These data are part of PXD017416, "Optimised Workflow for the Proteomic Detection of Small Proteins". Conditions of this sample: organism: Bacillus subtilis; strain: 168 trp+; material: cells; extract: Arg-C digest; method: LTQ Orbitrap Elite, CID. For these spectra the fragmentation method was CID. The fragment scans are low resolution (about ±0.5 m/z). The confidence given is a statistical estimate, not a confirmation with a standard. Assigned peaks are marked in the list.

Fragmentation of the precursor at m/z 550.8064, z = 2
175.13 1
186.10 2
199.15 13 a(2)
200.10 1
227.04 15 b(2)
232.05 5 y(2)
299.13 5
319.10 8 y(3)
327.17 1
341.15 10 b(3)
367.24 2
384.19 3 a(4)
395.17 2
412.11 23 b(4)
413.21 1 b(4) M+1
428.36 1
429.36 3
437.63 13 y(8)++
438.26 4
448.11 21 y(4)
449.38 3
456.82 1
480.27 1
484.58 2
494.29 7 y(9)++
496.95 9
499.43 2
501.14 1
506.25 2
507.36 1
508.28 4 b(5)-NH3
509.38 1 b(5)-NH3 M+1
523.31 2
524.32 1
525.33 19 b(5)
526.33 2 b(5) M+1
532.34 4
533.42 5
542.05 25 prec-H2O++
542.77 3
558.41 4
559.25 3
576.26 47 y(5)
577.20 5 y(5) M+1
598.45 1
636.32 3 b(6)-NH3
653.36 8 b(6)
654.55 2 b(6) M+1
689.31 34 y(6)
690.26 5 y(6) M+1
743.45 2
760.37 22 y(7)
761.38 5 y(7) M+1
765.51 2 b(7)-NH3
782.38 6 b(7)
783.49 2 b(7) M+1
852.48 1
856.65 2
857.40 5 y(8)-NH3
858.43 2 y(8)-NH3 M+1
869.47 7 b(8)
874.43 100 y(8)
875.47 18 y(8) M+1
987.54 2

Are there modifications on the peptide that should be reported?
Nope.

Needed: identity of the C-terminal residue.
R = arginine.

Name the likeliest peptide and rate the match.
IINALQESGR (prob. 99%)

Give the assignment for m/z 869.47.
m/z 869.47 is due to b(8), that is, the first 8 residues (IINALQES), charge 1+.

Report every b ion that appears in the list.
b2, b3, b4, b5, b6, b7 and b8.

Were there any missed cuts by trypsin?
The peptide contains none.

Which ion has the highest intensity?
It is y(8) at m/z 874.43: the last 8 residues (NALQESGR), charge 1+.